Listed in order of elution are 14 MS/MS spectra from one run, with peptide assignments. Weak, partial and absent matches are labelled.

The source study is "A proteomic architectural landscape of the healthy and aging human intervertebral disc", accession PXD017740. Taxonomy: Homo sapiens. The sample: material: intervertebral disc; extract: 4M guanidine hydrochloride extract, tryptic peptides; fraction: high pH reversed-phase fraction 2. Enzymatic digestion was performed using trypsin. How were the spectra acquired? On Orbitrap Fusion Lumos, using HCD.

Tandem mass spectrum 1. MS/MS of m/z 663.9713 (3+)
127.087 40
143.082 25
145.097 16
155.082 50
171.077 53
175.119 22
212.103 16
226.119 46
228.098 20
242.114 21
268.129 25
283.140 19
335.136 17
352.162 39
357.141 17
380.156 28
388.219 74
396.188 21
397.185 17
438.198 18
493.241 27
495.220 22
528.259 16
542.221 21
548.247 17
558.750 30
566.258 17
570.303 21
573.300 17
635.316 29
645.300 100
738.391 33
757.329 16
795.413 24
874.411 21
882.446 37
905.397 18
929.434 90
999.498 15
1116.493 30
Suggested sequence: (+57.02)-KDNC(+57.02)VTVPNSGQEDVDR (20%); alternatively K(+57.02)DNC(+57.02)VTVPNSGQEDVDR (15%)
These differ only in where the modification sits.
Labelled peaks (top candidate):
175.119 → y1
283.140 → b2-H2O
397.185 → b3-H2O
558.750 → y10²⁺
757.329 → b6-H2O
874.411 → b7
905.397 → y8
1116.493 → y10

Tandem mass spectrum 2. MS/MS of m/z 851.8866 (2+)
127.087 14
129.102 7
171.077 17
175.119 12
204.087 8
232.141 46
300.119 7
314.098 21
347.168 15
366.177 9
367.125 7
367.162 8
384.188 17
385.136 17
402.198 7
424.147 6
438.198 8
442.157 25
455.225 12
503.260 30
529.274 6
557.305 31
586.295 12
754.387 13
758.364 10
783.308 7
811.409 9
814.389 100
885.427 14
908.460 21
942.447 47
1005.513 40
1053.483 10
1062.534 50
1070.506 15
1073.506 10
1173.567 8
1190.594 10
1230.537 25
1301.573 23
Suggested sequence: ETK(+43.01)AC(+57.02)QGAPC(+57.02)PIDGR (85%)
PTMs: carbamylation on K3, carbamidomethylation on C5 and carbamidomethylation on C10
Molecular formula: C67H111N23O25S2
Calculated mass: 1701.7563 Da
Precursor error: +1.4 ppm
Labelled peaks:
175.119 → y1
232.141 → y2
347.168 → y3
384.188 → b3-H2O
402.198 → b3
455.225 → b4-H2O
557.305 → y5
814.389 → y7
885.427 → y8
942.447 → y9
1053.483 → y10-NH3
1070.506 → y10
1230.537 → y11
1301.573 → y12

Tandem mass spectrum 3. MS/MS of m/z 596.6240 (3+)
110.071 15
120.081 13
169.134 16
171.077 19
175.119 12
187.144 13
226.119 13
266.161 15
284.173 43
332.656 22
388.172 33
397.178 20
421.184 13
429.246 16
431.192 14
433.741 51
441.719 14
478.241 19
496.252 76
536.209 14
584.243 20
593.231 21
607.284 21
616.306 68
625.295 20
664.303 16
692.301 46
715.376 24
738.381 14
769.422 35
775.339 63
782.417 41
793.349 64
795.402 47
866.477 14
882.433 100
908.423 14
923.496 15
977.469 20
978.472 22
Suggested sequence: PGHEDGVTISGLEPDHK (99%)
PTMs: none
Molecular formula: C76H118N22O28
Calculated mass: 1786.8486 Da
Precursor error: +0.9 ppm
Specificity: one end was not made by the enzyme
Labelled peaks:
110.071 → immonium H
266.161 → y2-H2O
284.173 → y2
388.172 → b8-H2O²⁺
397.178 → b8²⁺
421.184 → b4
441.719 → y8²⁺
478.241 → y4-H2O
496.252 → y4
536.209 → b5
593.231 → b6
607.284 → y5-H2O
625.295 → y5
664.303 → a7
692.301 → b7
738.381 → y6
775.339 → b8-H2O
793.349 → b8
795.402 → y7
882.433 → y8

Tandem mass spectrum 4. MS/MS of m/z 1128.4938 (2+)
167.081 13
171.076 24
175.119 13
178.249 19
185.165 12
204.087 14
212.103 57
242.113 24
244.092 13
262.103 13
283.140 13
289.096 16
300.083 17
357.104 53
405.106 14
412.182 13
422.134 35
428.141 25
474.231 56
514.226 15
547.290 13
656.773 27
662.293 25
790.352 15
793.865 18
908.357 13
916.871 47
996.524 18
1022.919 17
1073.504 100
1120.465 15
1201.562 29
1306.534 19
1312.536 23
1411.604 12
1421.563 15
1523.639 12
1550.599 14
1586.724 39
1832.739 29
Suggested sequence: LVPNPGQEDADRDGVGDVC(+57.02)QD (90%)
PTMs: carbamidomethylation on C19
Molecular formula: C90H142N28O38S
Calculated mass: 2254.9761 Da
Precursor error: -1.3 ppm
Specificity: one end was not made by the enzyme
Labelled peaks:
185.165 → a2
244.092 → y2-H2O
262.103 → y2
283.140 → internal PGQ
405.106 → y3-NH3
412.182 → internal PGQE
422.134 → y3
908.357 → y17-NH3²⁺
916.871 → y17²⁺
1120.465 → y10
1306.534 → y12
1421.563 → y13
1550.599 → y14
1832.739 → y17

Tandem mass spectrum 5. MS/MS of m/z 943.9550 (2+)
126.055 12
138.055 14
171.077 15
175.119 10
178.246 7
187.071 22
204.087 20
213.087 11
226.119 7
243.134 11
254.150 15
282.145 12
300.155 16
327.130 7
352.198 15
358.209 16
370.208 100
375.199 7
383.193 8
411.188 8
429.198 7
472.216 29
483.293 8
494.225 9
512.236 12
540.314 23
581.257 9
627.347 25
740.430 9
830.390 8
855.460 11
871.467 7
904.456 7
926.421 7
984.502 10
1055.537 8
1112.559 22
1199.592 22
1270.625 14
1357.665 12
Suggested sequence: EGLETSASGAEDLSGLPS(-18.01)GK (85%)
PTMs: dehydration on S18
Molecular formula: C78H127N21O33
Calculated mass: 1885.8905 Da
Precursor error: +2.6 ppm
Labelled peaks:
187.071 → b2
243.134 → internal LE
282.145 → b3-H2O
300.155 → b3
352.198 → y4-H2O
370.208 → y4
411.188 → b4-H2O
429.198 → b4
483.293 → y5
512.236 → b5-H2O
540.314 → y6
627.347 → y7
740.430 → y8
855.460 → y9
984.502 → y10
1055.537 → y11
1112.559 → y12
1199.592 → y13
1270.625 → y14
1357.665 → y15

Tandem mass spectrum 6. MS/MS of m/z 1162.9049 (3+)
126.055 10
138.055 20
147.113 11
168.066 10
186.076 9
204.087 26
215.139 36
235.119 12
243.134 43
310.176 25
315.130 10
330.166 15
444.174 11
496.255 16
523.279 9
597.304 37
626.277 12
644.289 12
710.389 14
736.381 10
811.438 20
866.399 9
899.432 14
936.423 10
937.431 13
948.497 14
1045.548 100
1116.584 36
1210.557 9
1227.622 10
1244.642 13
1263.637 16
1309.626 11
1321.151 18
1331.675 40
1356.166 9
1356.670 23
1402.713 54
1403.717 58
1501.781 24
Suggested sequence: IESSSASLAN(+0.98)GHTLDLNC(+57.02)LVASQAPHTITWYK at M+1 (60%); alternatively IESSSASLANGHTLDLN(+0.98)C(+57.02)LVASQAPHTITWYK at M+1 (25%)
Labelled peaks (top candidate):
147.113 → y1
215.139 → a2
235.119 → internal PH
243.134 → b2
310.176 → y2
330.166 → b3
496.255 → y3
523.279 → y8²⁺
597.304 → y4
644.289 → b7-H2O
710.389 → y5
736.381 → internal PHTITW
811.438 → y6
936.423 → b18²⁺
948.497 → y7
1045.548 → y8
1116.584 → y9
1227.622 → y10-NH3
1244.642 → y10
1331.675 → y11
1356.166 → y24²⁺
1356.670 → y24²⁺+i
1402.713 → y12
1403.717 → y12+i
1501.781 → y13

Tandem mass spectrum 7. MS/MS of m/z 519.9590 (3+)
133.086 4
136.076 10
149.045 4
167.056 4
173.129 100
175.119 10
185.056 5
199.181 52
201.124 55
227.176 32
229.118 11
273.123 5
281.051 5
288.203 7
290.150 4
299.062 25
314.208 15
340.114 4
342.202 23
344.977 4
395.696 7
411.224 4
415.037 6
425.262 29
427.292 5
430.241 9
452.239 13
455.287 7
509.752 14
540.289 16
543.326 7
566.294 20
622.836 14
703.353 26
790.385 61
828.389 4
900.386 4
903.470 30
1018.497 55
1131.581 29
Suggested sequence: SLILLDLSYN(+0.98)HLR (99%)
PTMs: deamidation on N10
Molecular formula: C71H116N18O21
Calculated mass: 1556.8562 Da
Precursor error: -0.7 ppm
Labelled peaks:
136.076 → immonium Y
173.129 → a2
175.119 → y1
199.181 → internal LI-CO
201.124 → b2
227.176 → internal LI
229.118 → internal LD
288.203 → y2
314.208 → b3
342.202 → internal LLD
395.696 → y6²⁺
425.262 → y3
427.292 → b4
452.239 → y7²⁺
455.287 → internal ILLD
509.752 → y8²⁺
540.289 → y4
566.294 → y9²⁺
622.836 → y10²⁺
703.353 → y5
790.385 → y6
903.470 → y7
1018.497 → y8
1131.581 → y9

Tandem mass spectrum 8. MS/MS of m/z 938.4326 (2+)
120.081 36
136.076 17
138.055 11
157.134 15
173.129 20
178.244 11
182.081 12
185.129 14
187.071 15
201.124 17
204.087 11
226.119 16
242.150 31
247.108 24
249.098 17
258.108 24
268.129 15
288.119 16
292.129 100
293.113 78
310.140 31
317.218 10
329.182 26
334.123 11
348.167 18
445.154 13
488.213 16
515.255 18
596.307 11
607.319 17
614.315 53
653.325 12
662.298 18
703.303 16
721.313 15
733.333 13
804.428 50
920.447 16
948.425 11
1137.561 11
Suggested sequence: SLQWM(+15.99)AGGTFTGEALQY (98%)
PTMs: oxidation on M5
Molecular formula: C84H122N20O27S
Calculated mass: 1874.8509 Da
Precursor error: -0.1 ppm
Specificity: one end was not made by the enzyme
Labelled peaks:
120.081 → immonium F
136.076 → immonium Y
173.129 → a2
182.081 → y1
201.124 → b2
258.108 → internal GEA
288.119 → internal TGE
292.129 → y2-H2O
293.113 → y2-NH3
310.140 → y2
329.182 → b3
662.298 → b5
733.333 → b6
948.425 → b9

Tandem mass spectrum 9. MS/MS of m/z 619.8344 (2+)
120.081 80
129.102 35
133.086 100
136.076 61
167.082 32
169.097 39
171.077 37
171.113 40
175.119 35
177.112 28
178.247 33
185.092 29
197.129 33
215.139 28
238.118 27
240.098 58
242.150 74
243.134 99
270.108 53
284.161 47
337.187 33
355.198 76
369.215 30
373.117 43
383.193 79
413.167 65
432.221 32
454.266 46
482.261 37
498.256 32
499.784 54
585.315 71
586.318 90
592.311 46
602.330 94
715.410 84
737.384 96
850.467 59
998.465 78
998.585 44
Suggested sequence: VPDGLPSALEQL (75%)
Labelled peaks:
197.129 → b2
242.150 → y2-H2O
243.134 → y2-NH3
284.161 → a3
454.266 → a5
482.261 → b5
737.384 → b8
850.467 → b9

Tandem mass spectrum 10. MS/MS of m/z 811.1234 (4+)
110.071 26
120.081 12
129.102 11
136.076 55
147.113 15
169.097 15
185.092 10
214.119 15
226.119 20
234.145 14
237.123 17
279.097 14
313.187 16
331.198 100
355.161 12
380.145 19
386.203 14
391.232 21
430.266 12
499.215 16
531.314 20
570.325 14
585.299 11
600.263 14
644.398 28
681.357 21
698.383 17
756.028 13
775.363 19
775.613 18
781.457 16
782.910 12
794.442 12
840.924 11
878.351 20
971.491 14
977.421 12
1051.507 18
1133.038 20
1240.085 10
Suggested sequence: (+57.02)-SPQETYDVYC(+57.02)YVDHLDGDVFHLTVPSK (60%); alternatively SPQE(+57.02)TYDVYC(+57.02)YVDHLDGDVFHLTVPSK (10%)
These differ only in where the modification sits.
Labelled peaks (top candidate):
110.071 → immonium H
120.081 → immonium F
129.102 → y1-H2O
136.076 → immonium Y
147.113 → y1
185.092 → internal PS
214.119 → a2
226.119 → internal PQ
234.145 → y2
279.097 → internal YD
313.187 → y3-H2O
331.198 → y3
355.161 → internal PQE
380.145 → internal TYD
391.232 → y7²⁺
430.266 → y4
499.215 → b4
531.314 → y5
600.263 → b5
644.398 → y6
781.457 → y7
782.910 → y14²⁺
878.351 → b7
971.491 → y17²⁺
977.421 → b8
1051.507 → y18²⁺
1133.038 → y19²⁺
1240.085 → y21²⁺

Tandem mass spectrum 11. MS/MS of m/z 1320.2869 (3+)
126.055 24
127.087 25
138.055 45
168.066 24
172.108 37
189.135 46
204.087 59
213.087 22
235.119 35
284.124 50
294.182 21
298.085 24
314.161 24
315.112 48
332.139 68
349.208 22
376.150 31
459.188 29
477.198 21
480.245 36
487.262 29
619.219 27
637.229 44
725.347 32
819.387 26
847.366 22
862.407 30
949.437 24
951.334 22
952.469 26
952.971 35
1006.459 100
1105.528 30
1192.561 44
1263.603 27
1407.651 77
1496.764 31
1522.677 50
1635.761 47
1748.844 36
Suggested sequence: (+43.01)-KC(+57.02)PDYTC(+57.02)PITFSSPADITILLDGSASVGSHNFDTTK (30%); alternatively K(+43.01)C(+57.02)PDYTC(+57.02)PITFSSPADITILLDGSASVGSHNFDTTK (10%)
These differ only in where the modification sits.
Labelled peaks (top candidate):
172.108 → b1
213.087 → internal PD
284.124 → internal PAD
315.112 → b2-NH3
332.139 → b2
349.208 → y3
376.150 → internal PDY
477.198 → internal PDYT
637.229 → internal PDYTC(+57.02)
725.347 → y6
862.407 → y7
949.437 → y8
951.334 → b7-NH3
1006.459 → y9
1105.528 → y10
1192.561 → y11
1263.603 → y12
1407.651 → y14
1522.677 → y15
1635.761 → y16
1748.844 → y17

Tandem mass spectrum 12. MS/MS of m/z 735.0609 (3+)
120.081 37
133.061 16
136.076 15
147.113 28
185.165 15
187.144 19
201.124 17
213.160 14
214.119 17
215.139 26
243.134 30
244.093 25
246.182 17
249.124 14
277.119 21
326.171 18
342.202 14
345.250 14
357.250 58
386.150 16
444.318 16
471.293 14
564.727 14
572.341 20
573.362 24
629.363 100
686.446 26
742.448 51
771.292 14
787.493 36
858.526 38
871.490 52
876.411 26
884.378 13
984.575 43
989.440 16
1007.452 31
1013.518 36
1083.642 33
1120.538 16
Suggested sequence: VTFN(+0.98)GLN(+0.98)QMIVIELGTNPLK (60%); alternatively VTFN(+0.98)GLNQ(+0.98)MIVIELGTNPLK (35%); alternatively VTFNGLN(+0.98)Q(+0.98)MIVIELGTNPLK (5%)
These differ only in where the modification sits.
Labelled peaks (top candidate):
120.081 → immonium F
147.113 → y1
185.165 → internal IV-CO
201.124 → b2
213.160 → internal IV
215.139 → internal IE-CO
243.134 → internal IE
244.093 → internal N(+0.98)Q
249.124 → internal TF
342.202 → internal VIE
357.250 → y3
471.293 → y4
572.341 → y5
629.363 → y6
742.448 → y7
871.490 → y8
876.411 → b8
984.575 → y9
989.440 → b9-H2O
1007.452 → b9
1083.642 → y10
1120.538 → b10

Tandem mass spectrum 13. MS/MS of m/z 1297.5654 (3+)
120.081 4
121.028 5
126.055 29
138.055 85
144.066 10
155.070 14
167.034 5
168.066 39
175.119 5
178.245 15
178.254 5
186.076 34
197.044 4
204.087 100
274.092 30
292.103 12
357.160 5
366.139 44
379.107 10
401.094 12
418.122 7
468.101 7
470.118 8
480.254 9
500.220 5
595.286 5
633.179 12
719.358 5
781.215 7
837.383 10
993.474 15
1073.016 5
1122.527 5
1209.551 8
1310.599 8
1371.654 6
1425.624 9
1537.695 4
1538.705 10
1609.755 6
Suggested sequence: C(+39.99)PC(+57.02)C(+57.02)YGPLEC(+57.02)PVFPTELAFALDTSEGVNQDTFGR (40%)
Labelled peaks:
120.081 → immonium F
175.119 → y1
401.094 → b3
480.254 → y4
595.286 → y5
781.215 → b6
837.383 → y7
993.474 → y9
1122.527 → y10
1209.551 → y11
1310.599 → y12
1425.624 → y13
1538.705 → y14
1609.755 → y15

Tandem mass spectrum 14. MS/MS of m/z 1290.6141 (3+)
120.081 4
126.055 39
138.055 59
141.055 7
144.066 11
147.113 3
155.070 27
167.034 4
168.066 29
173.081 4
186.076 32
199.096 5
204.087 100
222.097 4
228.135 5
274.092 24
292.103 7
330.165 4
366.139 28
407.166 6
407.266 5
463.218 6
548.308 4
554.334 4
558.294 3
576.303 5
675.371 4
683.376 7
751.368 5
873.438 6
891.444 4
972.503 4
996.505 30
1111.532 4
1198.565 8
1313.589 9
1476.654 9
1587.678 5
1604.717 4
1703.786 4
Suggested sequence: FVSEIVDTVYEDGDSIQVGLVQYN(+0.98)SDPTDEFFLK (90%)
PTMs: deamidation on N24
Molecular formula: C175H257N37O62
Calculated mass: 3868.8095 Da
Precursor error: +2.8 ppm
Labelled peaks:
120.081 → immonium F
147.113 → y1
330.165 → internal SEI
407.266 → y3
463.218 → b4
548.308 → a5
554.334 → y4
558.294 → b5-H2O
576.303 → b5
675.371 → b6
683.376 → y5
873.438 → b8-H2O
891.444 → b8
972.503 → b9-H2O
996.505 → y8
1111.532 → y9
1198.565 → y10
1313.589 → y11
1476.654 → y12
1587.678 → y13-NH3
1604.717 → y13
1703.786 → y14